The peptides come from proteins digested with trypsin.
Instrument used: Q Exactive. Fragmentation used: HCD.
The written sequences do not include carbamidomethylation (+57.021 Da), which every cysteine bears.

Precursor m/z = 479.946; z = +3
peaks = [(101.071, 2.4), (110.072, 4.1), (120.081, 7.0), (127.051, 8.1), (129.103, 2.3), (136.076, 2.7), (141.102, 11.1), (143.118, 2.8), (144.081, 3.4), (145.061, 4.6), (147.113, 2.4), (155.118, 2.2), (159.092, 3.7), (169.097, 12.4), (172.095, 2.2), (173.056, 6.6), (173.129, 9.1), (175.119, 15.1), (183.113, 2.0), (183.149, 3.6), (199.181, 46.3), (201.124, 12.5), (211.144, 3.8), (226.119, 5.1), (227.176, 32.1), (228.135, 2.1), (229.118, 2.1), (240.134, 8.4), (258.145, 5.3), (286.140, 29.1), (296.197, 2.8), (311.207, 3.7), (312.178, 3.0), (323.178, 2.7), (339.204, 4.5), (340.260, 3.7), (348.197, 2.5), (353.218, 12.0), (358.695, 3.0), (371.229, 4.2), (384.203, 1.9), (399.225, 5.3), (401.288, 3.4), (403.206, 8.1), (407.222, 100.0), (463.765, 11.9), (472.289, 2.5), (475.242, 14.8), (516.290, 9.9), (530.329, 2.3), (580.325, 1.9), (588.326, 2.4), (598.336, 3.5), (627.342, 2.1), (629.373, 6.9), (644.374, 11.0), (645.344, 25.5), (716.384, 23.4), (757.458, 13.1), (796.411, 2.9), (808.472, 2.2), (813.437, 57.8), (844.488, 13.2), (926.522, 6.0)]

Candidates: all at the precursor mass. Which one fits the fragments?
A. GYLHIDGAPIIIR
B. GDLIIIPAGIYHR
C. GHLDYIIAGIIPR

B. Matching b and y ions: 2 for A, 15 for B and 1 for C.

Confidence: almost certain, 99%
Explained peaks:
407.222,y7 2+
813.437,y7
199.181,internal LI-CO
227.176,internal LI
286.140,b3
645.344,y5
716.384,y6
175.119,y1
475.242,y3
201.124,internal DL-CO
169.097,internal PA
463.765,y8 2+
141.102,internal PA-CO
173.056,b2
926.522,y8
399.225,b4
258.145,a3
226.119,internal PAG
145.061,a2
339.204,internal IPAG
371.229,a4
110.072,immonium H
211.144,internal IP
340.260,internal LII
183.149,internal IP-CO
312.178,y2
358.695,y6 2+
796.411,y7-NH3
323.178,y5 2+
136.076,immonium Y
588.326,y4
229.118,internal DL